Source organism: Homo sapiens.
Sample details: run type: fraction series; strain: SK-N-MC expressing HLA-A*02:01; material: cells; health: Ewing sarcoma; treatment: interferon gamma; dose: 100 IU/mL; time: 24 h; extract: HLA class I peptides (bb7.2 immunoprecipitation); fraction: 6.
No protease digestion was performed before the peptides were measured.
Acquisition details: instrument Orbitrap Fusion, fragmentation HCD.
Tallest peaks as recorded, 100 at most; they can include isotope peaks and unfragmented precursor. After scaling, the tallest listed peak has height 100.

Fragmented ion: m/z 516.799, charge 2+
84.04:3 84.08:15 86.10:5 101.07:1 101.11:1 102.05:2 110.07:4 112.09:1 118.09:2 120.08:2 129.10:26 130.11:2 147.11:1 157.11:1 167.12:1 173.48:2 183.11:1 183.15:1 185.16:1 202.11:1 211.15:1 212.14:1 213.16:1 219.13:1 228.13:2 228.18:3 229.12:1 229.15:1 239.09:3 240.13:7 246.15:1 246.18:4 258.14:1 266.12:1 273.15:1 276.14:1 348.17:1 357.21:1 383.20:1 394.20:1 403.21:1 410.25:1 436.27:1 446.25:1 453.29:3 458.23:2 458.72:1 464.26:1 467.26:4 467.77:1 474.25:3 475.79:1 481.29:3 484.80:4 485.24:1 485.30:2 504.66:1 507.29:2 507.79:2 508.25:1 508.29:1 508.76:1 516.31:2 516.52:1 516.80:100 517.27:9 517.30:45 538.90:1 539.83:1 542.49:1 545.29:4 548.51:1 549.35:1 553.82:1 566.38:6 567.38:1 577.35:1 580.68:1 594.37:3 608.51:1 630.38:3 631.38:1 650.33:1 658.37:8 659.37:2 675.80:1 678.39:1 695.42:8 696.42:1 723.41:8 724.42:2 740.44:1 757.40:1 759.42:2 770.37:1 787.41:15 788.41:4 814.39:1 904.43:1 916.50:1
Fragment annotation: 118.09 y1; 246.18 y2; 630.38 y6; 403.21 b3; 474.25 b4; 545.29 b5; 273.15 b5++; 658.37 b6; 787.41 b7; 229.15 y2-NH3; 357.21 y3-H2O; 410.25 b4-CH4SO; 481.29 b5-CH4SO; 594.37 b6-CH4SO; 723.41 b7-CH4SO; 228.18 a2; 446.25 a4; 759.42 a7; 484.80 precursor-CH4SO++; 507.79 precursor-H2O++; 516.80 precursor++; 84.04 immonium E-H2O; 84.08 immonium K-NH3; 86.10 immonium L/I; 101.11 immonium K; 102.05 immonium E; 112.09 immonium R-NH3; 485.30 precursor-CH4SO++ 13C; 517.30 precursor++ 13C; 631.38 y6 13C; 659.37 b6 13C; 724.42 b7-CH4SO 13C; 788.41 b7 13C
Assignment: RVM[Oxidation]AAIEKV (prob. 99%)
Modifications: oxidation on M3 | Molecular formula: C44H81N13O13S | Bond coverage: 6 of 8 | Source protein: B-cell CLL/lymphoma 7 protein family member A (BCL7A, Q4VC05) | Protein's organism: Homo sapiens | Measured neutral mass: 1031.583 Da
Probably mixed in: KM[Oxidation]FQVHQV (2+), giving 246.15 y2; 276.14 b2; 383.20 y3; 650.33 b5; 757.40 y6; 904.43 y7